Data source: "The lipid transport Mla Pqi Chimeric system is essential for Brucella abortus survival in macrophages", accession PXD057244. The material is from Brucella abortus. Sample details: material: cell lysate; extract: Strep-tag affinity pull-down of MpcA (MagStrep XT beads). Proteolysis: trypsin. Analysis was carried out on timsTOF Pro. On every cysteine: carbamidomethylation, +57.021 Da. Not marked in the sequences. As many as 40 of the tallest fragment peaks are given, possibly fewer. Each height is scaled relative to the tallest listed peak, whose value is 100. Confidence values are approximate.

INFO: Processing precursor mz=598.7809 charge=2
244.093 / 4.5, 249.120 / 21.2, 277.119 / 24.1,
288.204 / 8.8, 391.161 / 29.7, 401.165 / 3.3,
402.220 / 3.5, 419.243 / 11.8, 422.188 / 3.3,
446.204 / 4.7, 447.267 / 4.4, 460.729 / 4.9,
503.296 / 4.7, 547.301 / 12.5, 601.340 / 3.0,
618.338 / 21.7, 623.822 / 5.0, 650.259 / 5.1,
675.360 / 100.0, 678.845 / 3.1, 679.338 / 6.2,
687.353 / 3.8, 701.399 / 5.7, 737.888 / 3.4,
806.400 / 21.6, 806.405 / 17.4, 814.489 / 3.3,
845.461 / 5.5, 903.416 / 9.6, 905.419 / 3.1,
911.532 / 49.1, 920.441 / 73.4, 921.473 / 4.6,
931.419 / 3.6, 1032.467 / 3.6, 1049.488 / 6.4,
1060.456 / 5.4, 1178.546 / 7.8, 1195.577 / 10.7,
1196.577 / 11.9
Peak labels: int EN (244.093); a2 (249.120); b2 (277.119); y2 (288.204); b3 (391.161); y3-NH3 (402.220); y3 (419.243); y8^2+ (460.729); y4 (547.301); y5 (618.338); b6 (650.259); y6 (675.360); y7 (806.400); y8-NH3 (903.416); y8 (920.441); y9-NH3 (1032.467); y9 (1049.488)
Best match: FENMGAQMLR
Confidence: 99%
Could also be: none
Modifications: none
Molecular formula: C50H81N15O15S2
Theoretical neutral mass: 1195.5478 Da
Share of listed intensity explained: 68%
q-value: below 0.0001
Protein: Chaperonin GroEL (groEL, P0CB35)
Location: 66-75
Order not shown by the fragments: L9-R10